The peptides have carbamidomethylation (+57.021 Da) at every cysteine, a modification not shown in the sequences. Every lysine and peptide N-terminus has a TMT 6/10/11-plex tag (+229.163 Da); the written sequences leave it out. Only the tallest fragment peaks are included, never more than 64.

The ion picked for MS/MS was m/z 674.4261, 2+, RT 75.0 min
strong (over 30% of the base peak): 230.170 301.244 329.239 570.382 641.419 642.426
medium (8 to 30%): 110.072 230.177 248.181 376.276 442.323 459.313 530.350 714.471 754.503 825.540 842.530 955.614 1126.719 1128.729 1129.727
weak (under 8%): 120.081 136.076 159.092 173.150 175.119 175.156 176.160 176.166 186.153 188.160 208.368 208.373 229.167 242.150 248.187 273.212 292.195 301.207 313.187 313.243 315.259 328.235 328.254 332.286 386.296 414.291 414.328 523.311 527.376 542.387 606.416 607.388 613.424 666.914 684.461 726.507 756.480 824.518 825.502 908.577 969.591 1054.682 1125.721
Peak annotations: 230.170 = intact tag; 301.244 = a(1); 313.187 = IQA internal; 329.239 = b(1); 376.276 = y(1); 414.328 = a(2); 442.323 = b(2); 459.313 = y(2)-CH4SO; 523.311 = y(2); 530.350 = y(3)-CH4SO; 542.387 = a(3); 570.382 = b(3); 613.424 = a(4); 641.419 = b(4); 642.426 = precursor-CH4SO++; 714.471 = y(5)-CH4SO; 726.507 = a(5); 754.503 = b(5); 825.540 = b(6); 842.530 = y(6)-CH4SO; 908.577 = b(7)-CH4SO; 955.614 = y(7)-CH4SO
Best candidate: VIQALAM(+15.99)K
Certainty: very high
Not ruled out: none
Modified residues: oxidation on M7 | Elemental formula: C55[13C]8H112N12[15N]2O15S | Theoretical neutral mass: 1346.8361 Da | Mass error: +1.1 ppm | Protein's organism: Homo sapiens | Stretches of unproven order: none

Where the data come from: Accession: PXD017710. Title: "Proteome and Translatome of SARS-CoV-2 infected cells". The origin of the sample is Homo sapiens. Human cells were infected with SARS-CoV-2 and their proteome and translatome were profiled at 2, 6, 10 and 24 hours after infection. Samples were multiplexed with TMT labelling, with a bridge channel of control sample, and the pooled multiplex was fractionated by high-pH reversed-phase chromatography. Sample conditions: run type: fraction series; material: cells; fraction: 8. Digested with trypsin. The mass spectrometer used was Q Exactive HF, with HCD as the fragmentation method.